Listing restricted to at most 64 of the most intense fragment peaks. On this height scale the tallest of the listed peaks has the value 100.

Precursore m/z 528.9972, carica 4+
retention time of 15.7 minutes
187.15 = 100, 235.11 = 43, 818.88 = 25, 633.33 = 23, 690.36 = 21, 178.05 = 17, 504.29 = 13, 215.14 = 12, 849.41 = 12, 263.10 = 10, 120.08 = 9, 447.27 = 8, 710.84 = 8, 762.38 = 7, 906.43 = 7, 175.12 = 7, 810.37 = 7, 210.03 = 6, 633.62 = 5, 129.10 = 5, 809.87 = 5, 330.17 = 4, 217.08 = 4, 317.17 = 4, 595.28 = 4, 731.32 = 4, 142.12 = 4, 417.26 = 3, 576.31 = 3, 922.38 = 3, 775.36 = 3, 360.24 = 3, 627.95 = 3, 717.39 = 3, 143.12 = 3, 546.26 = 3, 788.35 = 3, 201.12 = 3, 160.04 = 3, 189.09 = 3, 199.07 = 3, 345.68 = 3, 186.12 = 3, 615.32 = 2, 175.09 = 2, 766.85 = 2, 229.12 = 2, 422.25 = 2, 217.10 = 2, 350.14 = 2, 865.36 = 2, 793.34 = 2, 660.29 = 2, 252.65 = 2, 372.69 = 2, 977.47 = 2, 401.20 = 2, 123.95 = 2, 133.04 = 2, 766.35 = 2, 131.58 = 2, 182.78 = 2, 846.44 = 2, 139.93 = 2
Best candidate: TIDFSEK[Carbamidomethyl]EEQSEGESGKR
Estimated probability: 0.25
Also possible: TIDFSEKE[Carbamidomethyl]EQSEGESGKR - 0.15; TIDFSEKEE[Carbamidomethyl]QSEGESGKR - 0.15; TIDFSEKEEQSEGESGK[Carbamidomethyl]R - 0.15
Ion assignments (top candidate): 120.08 = immonium F | 175.12 = y1+ | 186.12 = int. GK | 187.15 = a2+ | 189.09 = int. SE-CO | 199.07 = int. SE-H2O | 201.12 = int. ID-CO | 215.14 = b2+ | 217.08 = int. SE | 217.10 = int. FS-H2O | 229.12 = int. ID | 235.11 = int. FS | 263.10 = int. DF | 317.17 = y6++ | 330.17 = b3+ | 350.14 = int. DFS | 360.24 = y3+ | 372.69 = y7-H2O++ | 447.27 = y4+ | 546.26 = y14+++ | 576.31 = y5+ | 595.28 = y15+++ | 615.32 = y6-H2O+ | 633.33 = y6+ | 633.62 = y16+++ | 710.84 = y12++ | 762.38 = y7+ | 766.35 = y13-H2O++ | 766.85 = y13-NH3++ | 775.36 = y13++ | 809.87 = y14-H2O++ | 810.37 = y14-NH3++ | 818.88 = y14++ | 849.41 = y8+ | 977.47 = y9+

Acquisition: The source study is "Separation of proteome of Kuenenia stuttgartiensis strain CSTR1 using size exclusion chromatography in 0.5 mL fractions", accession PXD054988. This sample is of Candidatus Kuenenia stuttgartensis origin. Sample conditions: run type: fraction series; strain: CSTR1; material: cell extract; extract: size exclusion fraction F17 (0.5 mL); fraction: F17. Proteins were digested with trypsin. Fragmentation was carried out by HCD, with Orbitrap Fusion as the instrument.